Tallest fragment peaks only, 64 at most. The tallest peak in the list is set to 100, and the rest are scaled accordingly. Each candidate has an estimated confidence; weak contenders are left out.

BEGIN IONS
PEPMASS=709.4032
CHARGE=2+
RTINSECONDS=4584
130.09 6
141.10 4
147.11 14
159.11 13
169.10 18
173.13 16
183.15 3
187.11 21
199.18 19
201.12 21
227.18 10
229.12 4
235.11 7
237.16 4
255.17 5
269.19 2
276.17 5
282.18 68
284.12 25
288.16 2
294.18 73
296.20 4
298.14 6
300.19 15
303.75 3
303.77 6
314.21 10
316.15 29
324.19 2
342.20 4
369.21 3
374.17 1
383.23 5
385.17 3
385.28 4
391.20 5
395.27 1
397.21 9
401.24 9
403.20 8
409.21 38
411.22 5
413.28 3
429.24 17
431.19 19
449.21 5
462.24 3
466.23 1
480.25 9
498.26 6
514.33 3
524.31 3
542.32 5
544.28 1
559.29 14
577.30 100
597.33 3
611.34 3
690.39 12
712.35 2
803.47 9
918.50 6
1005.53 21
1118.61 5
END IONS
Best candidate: VSLLSDLLPADFK
Reliability: firm, 99%
Modified residues: none
Chemical formula: C66H108N14O20
Mass error: +3.8 ppm
Intensity explained: 88%
Bond coverage: 11 of 12
Observed mass: 1416.792 Da
Order not fixed by the main ion series: V1-S2
Fragment annotation: {"147.11": "y1", "294.18": "y2", "409.21": "y3", "480.25": "y4", "577.30": "y5", "690.39": "y6", "803.47": "y7", "918.50": "y8", "1005.53": "y9", "1118.61": "y10", "187.11": "b2", "300.19": "b3", "413.28": "b4", "130.09": "y1-17", "276.17": "y2-18", "391.20": "y3-18", "462.24": "y4-18", "559.29": "y5-18", "169.10": "b2-18", "282.18": "b3-18", "395.27": "b4-18", "597.33": "b6-18", "159.11": "a2", "385.28": "a4", "173.13": "internal-SL-28", "199.18": "internal-LL-28", "201.12": "internal-SL", "227.18": "internal-LL", "229.12": "internal-DL", "284.12": "internal-PAD", "296.20": "internal-SLL-18", "298.14": "internal-LSD-18", "314.21": "internal-SLL", "316.15": "internal-LSD", "342.20": "internal-DLL", "397.21": "internal-LPAD", "401.24": "internal-SLLS", "429.24": "internal-LLSD", "431.19": "internal-PADF"}

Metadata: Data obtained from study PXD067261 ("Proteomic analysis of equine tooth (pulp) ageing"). The sample analysed here came from Equus caballus. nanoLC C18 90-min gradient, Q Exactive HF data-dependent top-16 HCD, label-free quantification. Sample conditions: material: dental pulp of cheek tooth; extract: guanidine hydrochloride extract. The digestion used trypsin. Measurements were performed with Q Exactive HF as the instrument.